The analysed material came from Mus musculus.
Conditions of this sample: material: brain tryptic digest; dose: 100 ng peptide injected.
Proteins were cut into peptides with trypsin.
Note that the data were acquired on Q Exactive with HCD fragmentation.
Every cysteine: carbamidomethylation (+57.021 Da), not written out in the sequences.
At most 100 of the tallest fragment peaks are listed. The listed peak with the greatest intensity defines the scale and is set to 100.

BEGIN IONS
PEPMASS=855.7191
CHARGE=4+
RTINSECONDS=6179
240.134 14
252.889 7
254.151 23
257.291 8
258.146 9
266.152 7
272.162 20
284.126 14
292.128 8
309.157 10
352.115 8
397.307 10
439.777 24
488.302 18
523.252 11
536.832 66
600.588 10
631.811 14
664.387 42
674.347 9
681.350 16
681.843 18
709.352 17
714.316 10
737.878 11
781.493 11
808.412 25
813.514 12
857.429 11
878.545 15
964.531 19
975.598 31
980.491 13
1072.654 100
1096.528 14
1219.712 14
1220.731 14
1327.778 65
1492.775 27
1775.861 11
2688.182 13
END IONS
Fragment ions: 781.493 [y7], 878.545 [y8], 439.777 [y8++], 975.598 [y9], 488.302 [y9++], 1072.654 [y10], 536.832 [y10++], 1219.712 [y11], 964.531 [y19++], 1096.528 [b13], 1492.775 [b17], 631.811 [b15-H2O++], 681.350 [b16-H2O++], 737.878 [b17-H2O++], 240.134 [int. PAA], 254.151 [int. LSA-H2O], 258.146 [int. ASV], 272.162 [int. LSA], 284.126 [int. PGE], 523.252 [int. PGEPAA]
Sequence: SLSALHSAGGSAGPSVLPGEPAASVFPPPPVPLLSR
Confidence: possible
Measured neutral mass: 3418.847 Da